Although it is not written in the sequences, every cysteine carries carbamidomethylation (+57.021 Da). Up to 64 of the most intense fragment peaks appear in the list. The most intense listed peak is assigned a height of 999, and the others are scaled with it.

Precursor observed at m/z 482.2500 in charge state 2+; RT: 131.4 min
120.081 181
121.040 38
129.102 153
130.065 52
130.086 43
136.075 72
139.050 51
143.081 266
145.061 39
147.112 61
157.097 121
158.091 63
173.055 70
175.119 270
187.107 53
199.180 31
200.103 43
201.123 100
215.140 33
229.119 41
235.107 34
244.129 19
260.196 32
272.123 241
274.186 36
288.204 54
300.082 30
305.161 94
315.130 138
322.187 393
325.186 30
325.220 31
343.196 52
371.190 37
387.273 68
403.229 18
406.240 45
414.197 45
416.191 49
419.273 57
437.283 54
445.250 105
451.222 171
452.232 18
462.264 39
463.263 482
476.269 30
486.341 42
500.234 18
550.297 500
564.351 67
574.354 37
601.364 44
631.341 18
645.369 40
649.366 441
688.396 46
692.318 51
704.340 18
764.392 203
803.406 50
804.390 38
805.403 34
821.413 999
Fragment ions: y1 +R 175.119 | y2 +F 322.187 | y4 +VE 550.297 | y5 +V 649.366 | y5++ 325.186 | y6 +D 764.392 | y7 +G 821.413 | b1 +(carb)-V 143.081 | b2 +G 200.103 | b3 +D 315.130 | b4 +V 414.197 | y1-NH3 158.091 | y2-NH3 305.161 | y7-H2O 803.406 | y7-NH3 804.390 | internal GD-CO 145.061 | internal GD 173.055 | internal VE-CO 201.123 | internal VE 229.119 | internal GDV 272.123 | internal GDVV 371.190 | Imm-F 120.081
Proposed peptide: (carb)-VGDVVEFR [strong, 90%]
Modified residues: carbamylation on the N-terminus
Calculated mass: 962.4821 Da
Precursor error: +3.4 ppm
Share of listed intensity explained: 63%
Protein's organism: Homo sapiens
Precursor neutral mass: 962.485 Da
Order taken from the database: V5-E6

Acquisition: This sample is of Homo sapiens origin. Sample conditions: run type: fraction series; strain: HEK293; material: cells; dose: 250 µg peptide; fraction: 01. enzyme=trypsin. Spectra were acquired by HCD fragmentation.